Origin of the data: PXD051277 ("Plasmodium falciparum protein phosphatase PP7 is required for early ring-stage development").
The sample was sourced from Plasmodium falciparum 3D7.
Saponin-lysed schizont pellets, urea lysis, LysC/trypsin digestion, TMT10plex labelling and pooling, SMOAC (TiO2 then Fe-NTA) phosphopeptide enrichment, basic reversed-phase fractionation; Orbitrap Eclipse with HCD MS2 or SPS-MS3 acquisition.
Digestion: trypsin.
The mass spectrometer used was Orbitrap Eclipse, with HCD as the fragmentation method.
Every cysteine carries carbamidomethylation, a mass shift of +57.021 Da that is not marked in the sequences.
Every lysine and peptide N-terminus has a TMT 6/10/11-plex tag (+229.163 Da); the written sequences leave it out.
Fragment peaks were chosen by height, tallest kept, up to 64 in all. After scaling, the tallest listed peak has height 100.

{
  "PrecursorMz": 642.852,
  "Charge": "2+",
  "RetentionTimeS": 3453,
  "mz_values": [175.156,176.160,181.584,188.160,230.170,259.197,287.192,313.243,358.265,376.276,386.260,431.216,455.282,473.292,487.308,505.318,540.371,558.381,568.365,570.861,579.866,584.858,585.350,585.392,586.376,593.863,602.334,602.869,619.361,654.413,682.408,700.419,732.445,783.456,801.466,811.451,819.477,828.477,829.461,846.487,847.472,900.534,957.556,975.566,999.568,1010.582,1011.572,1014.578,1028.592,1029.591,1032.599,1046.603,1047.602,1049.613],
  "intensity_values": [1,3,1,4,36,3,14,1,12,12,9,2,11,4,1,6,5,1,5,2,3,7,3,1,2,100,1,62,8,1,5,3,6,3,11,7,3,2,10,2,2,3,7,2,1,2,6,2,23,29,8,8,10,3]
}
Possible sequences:
* GVS[Phospho]LNEK	0.99
Mods: phosphorylation on S3
Matched intensity: 52%
Cleavages seen: 6 of 6
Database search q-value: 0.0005
From protein: Uncharacterized protein (PF3D7_0108300, Q8I259)
Protein positions: 2017-2023
Protein's organism: Plasmodium falciparum
Precursor neutral mass: 1283.689 Da
Order not fixed by the main ion series: none
Annotated peaks: whole tag 230.17 | a1 259.20 | b1 287.19 | a2 358.27 | y1 376.28 | b2 386.26 | b3-98 455.28 | y2-18 487.31 | y2 505.32 | b4-98 568.37 | p-98^2+ 593.86 | y3-17 602.33 | y3 619.36 | b5-98 682.41 | y4 732.45 | y5-98 801.47 | b6-98 811.45 | y6-98 900.53